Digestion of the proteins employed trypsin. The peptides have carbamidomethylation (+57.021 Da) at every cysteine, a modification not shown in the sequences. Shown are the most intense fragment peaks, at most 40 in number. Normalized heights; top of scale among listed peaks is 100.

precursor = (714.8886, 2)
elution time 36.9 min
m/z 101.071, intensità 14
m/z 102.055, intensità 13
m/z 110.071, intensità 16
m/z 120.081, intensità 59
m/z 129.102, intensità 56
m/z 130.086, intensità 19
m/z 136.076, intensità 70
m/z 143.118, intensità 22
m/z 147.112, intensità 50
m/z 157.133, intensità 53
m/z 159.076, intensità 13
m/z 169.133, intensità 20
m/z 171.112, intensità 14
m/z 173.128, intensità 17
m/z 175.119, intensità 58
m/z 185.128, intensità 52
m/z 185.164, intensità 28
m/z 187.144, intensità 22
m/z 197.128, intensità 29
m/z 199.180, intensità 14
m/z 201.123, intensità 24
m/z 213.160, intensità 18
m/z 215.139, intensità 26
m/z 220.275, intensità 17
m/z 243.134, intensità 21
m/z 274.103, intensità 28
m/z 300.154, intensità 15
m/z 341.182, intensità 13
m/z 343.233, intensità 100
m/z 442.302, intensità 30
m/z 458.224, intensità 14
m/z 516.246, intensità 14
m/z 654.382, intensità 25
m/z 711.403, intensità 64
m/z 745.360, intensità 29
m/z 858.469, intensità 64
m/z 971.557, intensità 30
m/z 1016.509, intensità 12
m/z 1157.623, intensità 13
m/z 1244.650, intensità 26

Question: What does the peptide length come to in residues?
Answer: A total of 14 residues.

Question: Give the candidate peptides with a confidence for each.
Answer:
1. IASGQ[+0.9840]LFGPDVPVK | 98%

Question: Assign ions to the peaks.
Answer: 120.081 imm. F | 129.102 y1-H2O+ | 130.086 y1-NH3+ | 147.112 y1+ | 157.133 a2+ | 159.076 int. AS | 169.133 int. VP-CO | 185.128 b2+ | 197.128 int. VP | 215.139 int. Q[+0.9840]L-CO | 243.134 int. Q[+0.9840]L | 274.103 int. SGQ[+0.9840] | 300.154 int. GQ[+0.9840]L | 343.233 y3+ | 442.302 y4+ | 458.224 b5+ | 654.382 y6+ | 711.403 y7+ | 858.469 y8+ | 971.557 y9+ | 1157.623 y11+ | 1244.650 y12+

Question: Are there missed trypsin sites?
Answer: Missed cleavages: none.

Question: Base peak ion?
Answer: m/z 343.233: y3+, the last 3 residues (PVK), charge 1+.